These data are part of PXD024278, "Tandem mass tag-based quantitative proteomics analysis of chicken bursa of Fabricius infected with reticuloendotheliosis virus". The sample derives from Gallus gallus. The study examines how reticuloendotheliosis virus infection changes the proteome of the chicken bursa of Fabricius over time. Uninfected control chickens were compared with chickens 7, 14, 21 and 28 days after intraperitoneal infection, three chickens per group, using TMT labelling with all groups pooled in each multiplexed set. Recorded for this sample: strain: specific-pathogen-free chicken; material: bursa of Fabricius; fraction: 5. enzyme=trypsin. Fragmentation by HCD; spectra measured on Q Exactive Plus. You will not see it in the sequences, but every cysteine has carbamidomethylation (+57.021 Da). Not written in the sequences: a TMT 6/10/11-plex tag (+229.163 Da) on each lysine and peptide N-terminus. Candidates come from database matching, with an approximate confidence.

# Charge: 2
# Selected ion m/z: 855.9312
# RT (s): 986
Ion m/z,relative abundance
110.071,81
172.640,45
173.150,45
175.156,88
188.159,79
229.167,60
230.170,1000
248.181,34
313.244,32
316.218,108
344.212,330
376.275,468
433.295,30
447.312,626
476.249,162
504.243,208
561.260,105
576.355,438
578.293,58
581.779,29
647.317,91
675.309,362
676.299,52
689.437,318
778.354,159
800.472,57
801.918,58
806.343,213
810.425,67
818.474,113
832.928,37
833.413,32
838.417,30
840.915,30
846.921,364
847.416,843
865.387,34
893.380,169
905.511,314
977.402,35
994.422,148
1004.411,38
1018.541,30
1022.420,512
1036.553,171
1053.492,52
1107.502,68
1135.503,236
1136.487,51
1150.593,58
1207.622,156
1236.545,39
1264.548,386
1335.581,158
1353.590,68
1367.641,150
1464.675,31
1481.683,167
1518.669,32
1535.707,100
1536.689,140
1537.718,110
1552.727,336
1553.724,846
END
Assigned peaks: {"y(1)": 376.275, "y(2)": 447.312, "y(3)": 576.355, "y(4)": 689.437, "y(5)": 818.474, "y(6)": 905.511, "y(7)": 1036.553, "y(8)": 1150.593, "y(9)": 1207.622, "y(10)": 1367.641, "b(1)": 344.212, "b(2)": 504.243, "b(3)": 561.260, "b(4)": 675.309, "b(5)": 806.343, "b(6)": 893.380, "b(7)": 1022.420, "b(8)": 1135.503, "b(9)": 1264.548, "b(10)": 1335.581, "y(5)-H2O": 800.472, "y(7)-H2O": 1018.541, "b(7)-H2O": 1004.411, "a(1)": 316.218, "a(2)": 476.249, "a(5)": 778.354, "a(6)": 865.387, "a(7)": 994.422, "a(8)": 1107.502, "a(9)": 1236.545, "precursor-H2O 2+": 846.921, "precursor-NH3 2+": 847.416, "cleaved tag": 230.170}
Proposed peptide: NCGNMSEIEAK
Estimated probability: 99%
PTMs: only the fixed ones; Backbone bonds with an ion: 10 of 10; Source protein: Talin-1 (TLN1, P54939); Organism: Gallus gallus; Observed mass: 1709.848 Da